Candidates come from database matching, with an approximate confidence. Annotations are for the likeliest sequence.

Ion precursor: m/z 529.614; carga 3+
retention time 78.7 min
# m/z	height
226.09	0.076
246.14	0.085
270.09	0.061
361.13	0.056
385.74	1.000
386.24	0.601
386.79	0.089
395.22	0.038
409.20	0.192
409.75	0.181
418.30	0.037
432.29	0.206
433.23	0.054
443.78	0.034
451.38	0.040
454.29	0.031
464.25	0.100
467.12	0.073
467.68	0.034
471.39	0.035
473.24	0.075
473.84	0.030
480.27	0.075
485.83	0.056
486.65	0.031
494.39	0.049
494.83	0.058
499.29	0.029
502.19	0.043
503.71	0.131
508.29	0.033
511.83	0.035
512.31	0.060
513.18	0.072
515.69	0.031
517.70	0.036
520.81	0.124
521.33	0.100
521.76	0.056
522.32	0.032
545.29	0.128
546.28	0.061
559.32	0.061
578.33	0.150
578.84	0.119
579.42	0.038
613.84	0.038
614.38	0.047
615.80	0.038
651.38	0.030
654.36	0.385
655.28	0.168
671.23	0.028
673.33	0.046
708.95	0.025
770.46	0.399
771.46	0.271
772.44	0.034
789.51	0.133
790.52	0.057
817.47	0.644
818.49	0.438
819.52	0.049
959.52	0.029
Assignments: 246.14 is y2+ | 361.13 is y3+ | 432.29 is y4+ | 545.29 is y5+ | 673.33 is y6+ | 770.46 is y7+ | 385.74 is y7++ | 654.36 is b2+ | 817.47 is b3+ | 409.20 is b3++ | 578.33 is b6++ | 613.84 is b7++ | 789.51 is a3+ | 433.23 is y4+ iso1 | 546.28 is y5+ iso1 | 655.28 is b2+ iso1 | 818.49 is b3+ iso1
Call: (tmtpro)-WYYPQLADAR
Certainty: confident, 99%
Elemental formula: C69[13C]7H108N16[15N]2O19
Monoisotopic mass: 1585.8214 Da
Matched intensity: 55%
Cleavages seen: 7 of 9
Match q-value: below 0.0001
Source protein: Kinase protein (KY5_6289, A0A291QIF5)
Residues: 48-57
Order not shown by the fragments: W1-Y2, A9-R10

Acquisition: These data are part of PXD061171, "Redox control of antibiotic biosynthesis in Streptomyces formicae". Species sampled: Streptomyces formicae. Conditions of this sample: material: whole-cell biomass; medium: SFM agar; time: 5 days growth. enzyme=trypsin. Instrument used: Orbitrap Eclipse. Fragmentation used: CID. Expect fragment mass errors of up to 0.5 m/z.